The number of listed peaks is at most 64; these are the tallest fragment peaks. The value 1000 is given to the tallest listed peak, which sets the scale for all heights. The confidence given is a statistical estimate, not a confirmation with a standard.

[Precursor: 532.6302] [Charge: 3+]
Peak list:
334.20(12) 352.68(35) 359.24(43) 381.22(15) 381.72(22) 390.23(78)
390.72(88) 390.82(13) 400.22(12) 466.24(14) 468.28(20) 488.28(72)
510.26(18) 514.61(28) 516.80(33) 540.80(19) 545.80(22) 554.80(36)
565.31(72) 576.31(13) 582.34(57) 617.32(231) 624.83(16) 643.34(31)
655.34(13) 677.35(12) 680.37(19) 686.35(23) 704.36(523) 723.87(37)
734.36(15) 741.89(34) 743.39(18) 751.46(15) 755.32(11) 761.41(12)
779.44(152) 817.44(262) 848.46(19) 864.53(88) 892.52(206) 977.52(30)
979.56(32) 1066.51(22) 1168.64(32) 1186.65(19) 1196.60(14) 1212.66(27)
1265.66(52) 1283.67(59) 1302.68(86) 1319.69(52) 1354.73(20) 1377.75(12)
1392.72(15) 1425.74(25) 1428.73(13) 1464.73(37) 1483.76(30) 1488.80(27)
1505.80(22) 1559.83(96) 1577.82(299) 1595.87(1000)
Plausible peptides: {"LSHQVK(+86.04)ISEEALR": "probable, 90%"}
Modifications: hydroxyisobutyrylation on K6
Monoisotopic mass: 1594.8679 Da
Precursor mass error: +0.6 ppm
Backbone bonds with an ion: 8 of 12
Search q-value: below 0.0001
Observed mass: 1594.869 Da
Residues whose order the peaks leave open: S2-Q4, A11-R13
Assigned peaks:
* 359.24 = y3
* 488.28 = y4
* 617.32 = y5
* 704.36 = y6
* 352.68 = y6(2+)
* 817.44 = y7
* 741.89 = y12(2+)
* 466.24 = b4
* 565.31 = b5
* 779.44 = b6
* 390.23 = b6(2+)
* 892.52 = b7
* 979.56 = b8
* 554.80 = b9(2+)
* 686.35 = y6-H2O
* 400.22 = y7-H2O(2+)
* 1377.75 = y11-H2O
* 381.22 = b6-H2O(2+)
* 545.80 = b9-H2O(2+)
* 864.53 = a7
* 1595.87 = parent

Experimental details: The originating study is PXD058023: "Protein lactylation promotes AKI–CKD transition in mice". Biological source: Mus musculus. Conditions of this sample: material: kidney. Digested with trypsin. Acquired on timsTOF Pro. Note that fragments of known charge are reported as if singly charged.